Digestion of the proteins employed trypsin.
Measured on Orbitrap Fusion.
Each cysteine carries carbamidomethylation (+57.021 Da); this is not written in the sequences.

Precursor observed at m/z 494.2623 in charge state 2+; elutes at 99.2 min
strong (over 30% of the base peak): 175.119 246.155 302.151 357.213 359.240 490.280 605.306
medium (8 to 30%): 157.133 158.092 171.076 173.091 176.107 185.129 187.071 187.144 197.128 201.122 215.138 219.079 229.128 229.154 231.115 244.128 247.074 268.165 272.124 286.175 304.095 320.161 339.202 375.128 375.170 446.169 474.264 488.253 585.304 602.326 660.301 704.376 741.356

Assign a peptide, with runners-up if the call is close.
LTAAMGDVLP, almost certain

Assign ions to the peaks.
187.144 a2+ | 197.128 b2-H2O+ | 215.138 b2+ | 229.154 y2+ | 244.128 internal TAA | 268.165 b3-H2O+ | 272.124 internal GDV | 286.175 b3+ | 304.095 internal MGD | 339.202 b4-H2O+ | 357.213 b4+ | 375.170 internal TAAM | 488.253 b5+ | 660.301 b7+ | 741.356 b8-H2O+
Likely also present: FTALASGEVDMLAR [z=3] - 175.119 y1+ | 246.155 y2+ | 320.161 b3+ | 359.240 y3+ | 490.280 y4+ | 605.306 y5+ | 704.376 y6+